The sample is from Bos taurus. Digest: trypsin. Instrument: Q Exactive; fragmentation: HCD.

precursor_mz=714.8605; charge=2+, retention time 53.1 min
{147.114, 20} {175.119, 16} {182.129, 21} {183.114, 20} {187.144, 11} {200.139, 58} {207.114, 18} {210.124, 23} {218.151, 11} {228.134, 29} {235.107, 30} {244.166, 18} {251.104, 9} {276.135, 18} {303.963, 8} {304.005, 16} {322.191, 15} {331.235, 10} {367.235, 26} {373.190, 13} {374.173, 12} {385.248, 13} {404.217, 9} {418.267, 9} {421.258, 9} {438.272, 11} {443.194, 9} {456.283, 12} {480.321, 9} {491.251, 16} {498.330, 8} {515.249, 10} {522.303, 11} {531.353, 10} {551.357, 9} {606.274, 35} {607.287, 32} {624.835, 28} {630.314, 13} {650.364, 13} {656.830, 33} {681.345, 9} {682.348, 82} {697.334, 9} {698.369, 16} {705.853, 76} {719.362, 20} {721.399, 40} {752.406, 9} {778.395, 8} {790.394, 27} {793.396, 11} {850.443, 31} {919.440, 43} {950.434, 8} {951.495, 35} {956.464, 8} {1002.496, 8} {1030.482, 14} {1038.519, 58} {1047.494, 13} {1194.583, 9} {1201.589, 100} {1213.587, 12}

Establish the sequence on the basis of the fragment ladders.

Precursor neutral mass is 1427.706 Da (m/z 714.8605, charge state 2+).

y series, C-terminal residue first, counted from water plus a proton (19.018):
y1 175.119: +156.101 = R
y2 322.191: +147.072 = F
y3 421.258: +99.067 = V
y4 522.303: +101.045 = T
y5 650.364: +128.061 = Q
y6 721.399: +71.035 = A
y7 850.443: +129.044 = E
y8 951.495: +101.052 = T
y9 1038.519: +87.024 = S
y10 1201.589: +163.070 = Y
Delta mass, final y ion to intact peptide (MH+): 227.12 = possibly A + R, or L/I + N, or Q + V

Partial sequence: {227.12}YSTEAQTVFR.

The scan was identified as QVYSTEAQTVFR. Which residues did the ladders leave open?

The gap of 227.12 is QV, calculated 227.127.
Its calculated mass is 1427.704 Da, and the precursor gives 1427.706.

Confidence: near certain, 99%
Peak identities:
m/z 175.119: y1
m/z 322.191: y2
m/z 421.258: y3
m/z 522.303: y4
m/z 650.364: y5
m/z 721.399: y6
m/z 850.443: y7
m/z 951.495: y8
m/z 1038.519: y9
m/z 1201.589: y10
m/z 228.134: b2
m/z 210.124: b2-H2O
m/z 373.190: b3-H2O
m/z 374.173: b3-NH3
m/z 200.139: a2
m/z 705.853: prec-H2O^2